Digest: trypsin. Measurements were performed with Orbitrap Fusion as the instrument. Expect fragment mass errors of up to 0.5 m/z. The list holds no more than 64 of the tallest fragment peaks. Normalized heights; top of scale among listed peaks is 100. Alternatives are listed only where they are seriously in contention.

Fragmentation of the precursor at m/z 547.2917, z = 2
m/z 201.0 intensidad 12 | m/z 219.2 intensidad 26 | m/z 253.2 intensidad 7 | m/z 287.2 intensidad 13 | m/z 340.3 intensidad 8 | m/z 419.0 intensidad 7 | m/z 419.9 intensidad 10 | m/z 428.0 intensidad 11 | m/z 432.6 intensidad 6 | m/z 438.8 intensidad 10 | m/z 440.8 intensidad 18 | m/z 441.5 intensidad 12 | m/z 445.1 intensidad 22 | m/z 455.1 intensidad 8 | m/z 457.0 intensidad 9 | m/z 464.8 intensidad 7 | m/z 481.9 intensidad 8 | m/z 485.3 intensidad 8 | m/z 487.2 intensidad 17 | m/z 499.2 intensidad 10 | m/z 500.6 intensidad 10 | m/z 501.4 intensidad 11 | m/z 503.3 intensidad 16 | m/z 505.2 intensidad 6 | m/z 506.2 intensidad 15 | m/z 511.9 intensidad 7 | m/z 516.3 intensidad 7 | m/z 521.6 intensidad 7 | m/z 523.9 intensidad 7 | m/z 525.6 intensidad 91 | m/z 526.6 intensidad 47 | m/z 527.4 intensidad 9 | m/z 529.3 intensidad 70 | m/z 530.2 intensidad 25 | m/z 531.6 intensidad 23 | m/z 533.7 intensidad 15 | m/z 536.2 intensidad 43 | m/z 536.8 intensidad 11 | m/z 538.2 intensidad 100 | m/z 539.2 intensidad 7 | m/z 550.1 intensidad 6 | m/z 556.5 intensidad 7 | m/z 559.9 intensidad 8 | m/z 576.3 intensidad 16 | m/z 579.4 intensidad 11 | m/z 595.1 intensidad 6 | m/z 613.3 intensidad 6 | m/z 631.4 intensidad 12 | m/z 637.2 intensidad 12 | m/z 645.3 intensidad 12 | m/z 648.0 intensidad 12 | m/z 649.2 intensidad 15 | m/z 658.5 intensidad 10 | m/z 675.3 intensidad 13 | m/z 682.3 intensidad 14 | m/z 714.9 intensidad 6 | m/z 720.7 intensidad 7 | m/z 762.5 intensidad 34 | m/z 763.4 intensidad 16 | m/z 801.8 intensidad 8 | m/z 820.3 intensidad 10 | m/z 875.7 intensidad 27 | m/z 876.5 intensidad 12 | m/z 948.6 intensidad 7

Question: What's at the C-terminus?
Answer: That is lysine (K).

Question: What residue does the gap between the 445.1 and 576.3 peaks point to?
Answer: Difference 131.2, in line with methionine (M) (residue mass 131.0).

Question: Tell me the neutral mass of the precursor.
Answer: (m/z − 1.00728) × 2 = 1092.569 Da.

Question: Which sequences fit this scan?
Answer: {"SMLSVMGLGAK": "99%"}

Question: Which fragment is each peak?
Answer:
mz,ion
201.0,b2-18 or y2-17
219.2,b2
419.0,b4
445.1,y5
538.2,precursor-18(2+)
576.3,y6
631.4,b6-18
649.2,b6
675.3,y7
762.5,y8
763.4,y8 M+1
875.7,y9

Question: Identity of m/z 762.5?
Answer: The signal at m/z 762.5 is annotated y8: the last 8 residues (SVMGLGAK), charge 1+.

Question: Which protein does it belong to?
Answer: HPr family phosphocarrier protein (B2M23_13050, A0AAC9W3T3), residues 46 to 56 (shared; other genes: 1).